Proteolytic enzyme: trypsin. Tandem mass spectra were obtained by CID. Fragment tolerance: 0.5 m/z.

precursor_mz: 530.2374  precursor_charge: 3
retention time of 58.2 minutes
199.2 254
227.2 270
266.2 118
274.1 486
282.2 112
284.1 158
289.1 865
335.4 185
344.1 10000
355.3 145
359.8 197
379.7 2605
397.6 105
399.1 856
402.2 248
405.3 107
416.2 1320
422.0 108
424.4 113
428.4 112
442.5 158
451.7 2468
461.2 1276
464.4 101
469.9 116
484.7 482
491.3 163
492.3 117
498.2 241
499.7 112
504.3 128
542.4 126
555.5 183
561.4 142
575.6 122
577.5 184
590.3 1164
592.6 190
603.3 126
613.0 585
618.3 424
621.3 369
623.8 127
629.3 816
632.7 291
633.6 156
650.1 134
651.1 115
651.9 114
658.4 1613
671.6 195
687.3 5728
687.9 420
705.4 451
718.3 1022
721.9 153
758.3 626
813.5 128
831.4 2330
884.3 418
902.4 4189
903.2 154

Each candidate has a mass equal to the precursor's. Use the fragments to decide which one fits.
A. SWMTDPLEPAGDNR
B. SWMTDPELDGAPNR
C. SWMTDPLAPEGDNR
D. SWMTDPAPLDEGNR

SWMTDPLAPEGDNR, option C. Matched b and y ions: 15 for A, 10 for B, 17 for C and 10 for D.

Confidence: almost certain
Annotated peaks: 289.1 y2; 461.2 y4; 590.3 y5; 687.3 y6; 344.1 y6²⁺; 758.3 y7; 379.7 y7²⁺; 484.7 y9²⁺; 658.4 y12²⁺; 274.1 b2; 621.3 b5; 718.3 b6; 831.4 b7; 416.2 b7²⁺; 902.4 b8; 451.7 b8²⁺; 884.3 b8-H2O; 903.2 b8 iso1